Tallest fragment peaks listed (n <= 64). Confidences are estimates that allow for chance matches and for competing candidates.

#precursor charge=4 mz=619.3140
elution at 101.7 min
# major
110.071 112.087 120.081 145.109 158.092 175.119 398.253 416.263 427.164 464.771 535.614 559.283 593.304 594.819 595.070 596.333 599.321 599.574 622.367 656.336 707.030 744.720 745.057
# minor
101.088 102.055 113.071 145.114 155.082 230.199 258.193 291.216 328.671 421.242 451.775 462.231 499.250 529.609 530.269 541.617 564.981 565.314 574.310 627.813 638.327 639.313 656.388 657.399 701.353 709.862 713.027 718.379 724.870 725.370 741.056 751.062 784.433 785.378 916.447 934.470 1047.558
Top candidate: [+144.1021]-IGTLQDRPPS[+79.9663]PFREPPGTER [0.99]
Modified residues: an iTRAQ 4-plex tag on the N-terminus and phosphorylation on S10
Error: +1.3 ppm
Cleavages seen: 10 of 19
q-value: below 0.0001
Measured neutral mass: 2473.227 Da
Residues the ladder does not order: G2-T3, L4-Q5, D6-R7, P8-S10, P11-R13, G17-E19
Matched peaks: 102.055 (Imm-E) | 112.087 (Imm-R-17) | 120.081 (Imm-F) | 145.109 (intact tag) | 155.082 (internal PG) | 158.092 (y1-17) | 175.119 (y1) | 230.199 (a1) | 258.193 (b1) | 328.671 (y6^2) | 398.253 (b3-18) | 416.263 (b3) | 462.231 (y4) | 464.771 (b7^2) | 530.269 (internal PFRE) | 559.283 (y5) | 593.304 (y10^2) | 594.819 (precursor-98^4) | 595.070 (precursor-98^4 13C) | 596.333 (b10-98^2) | 627.813 (y11-98^2) | 638.327 (y6-18) | 656.336 (y6) | 657.399 (b5) | 724.870 (y13-98^2) | 725.370 (y13-98^2 13C) | 785.378 (y7)

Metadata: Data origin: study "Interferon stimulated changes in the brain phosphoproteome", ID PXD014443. Sample species: Mus musculus. Sample details: material: primary astrocytes; extract: singly phosphorylated peptides; fraction: 2. The digestion used trypsin. MS instrument: Q Exactive.